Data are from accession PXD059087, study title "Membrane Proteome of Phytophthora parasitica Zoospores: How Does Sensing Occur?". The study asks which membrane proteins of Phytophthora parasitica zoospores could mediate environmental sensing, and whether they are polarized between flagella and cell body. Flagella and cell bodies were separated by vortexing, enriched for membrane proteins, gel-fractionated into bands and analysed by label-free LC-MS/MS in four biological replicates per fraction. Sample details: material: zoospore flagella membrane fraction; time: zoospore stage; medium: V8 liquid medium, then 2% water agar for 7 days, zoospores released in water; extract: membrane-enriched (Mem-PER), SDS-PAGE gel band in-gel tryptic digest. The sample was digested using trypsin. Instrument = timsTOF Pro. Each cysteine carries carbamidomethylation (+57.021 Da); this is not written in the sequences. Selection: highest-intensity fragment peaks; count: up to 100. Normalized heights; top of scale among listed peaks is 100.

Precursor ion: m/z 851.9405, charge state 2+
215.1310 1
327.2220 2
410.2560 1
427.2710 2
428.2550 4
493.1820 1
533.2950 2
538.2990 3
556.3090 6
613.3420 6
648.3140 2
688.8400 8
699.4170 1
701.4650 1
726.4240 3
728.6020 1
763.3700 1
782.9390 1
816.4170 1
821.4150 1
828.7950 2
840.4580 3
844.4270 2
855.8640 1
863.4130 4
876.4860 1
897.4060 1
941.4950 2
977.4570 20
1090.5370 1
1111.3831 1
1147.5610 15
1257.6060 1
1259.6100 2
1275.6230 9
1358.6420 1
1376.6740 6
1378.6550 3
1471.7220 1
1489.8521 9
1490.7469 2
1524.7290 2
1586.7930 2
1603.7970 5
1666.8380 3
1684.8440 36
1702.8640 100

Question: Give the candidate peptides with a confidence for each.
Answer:
1. VNITQGLNTNDSADLK (very strong, 99%)

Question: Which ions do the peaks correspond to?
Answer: 428.2550 b4, 533.2950 y5, 538.2990 b5-H2O, 556.3090 b5, 613.3420 b6, 648.3140 y6, 688.8400 y13(2+), 726.4240 b7, 840.4580 b8, 863.4130 y8, 941.4950 b9, 977.4570 y9, 1090.5370 y10, 1147.5610 y11, 1257.6060 b12, 1275.6230 y12, 1358.6420 y13-H2O, 1376.6740 y13, 1471.7220 y14-H2O, 1586.7930 y15-NH3, 1603.7970 y15, 1702.8640 precursor

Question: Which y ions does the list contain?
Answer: y5, y6, y8, y9, y10, y11, y12, y13 and y15.

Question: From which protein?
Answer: Calcium-transporting ATPase (AM587_10007130, A0A0W8DZR8), residues 49 to 64 (shared; other genes: 3).

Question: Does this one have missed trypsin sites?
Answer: None.

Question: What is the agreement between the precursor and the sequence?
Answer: Error in ppm: +7.7 (calculated m/z 851.9339).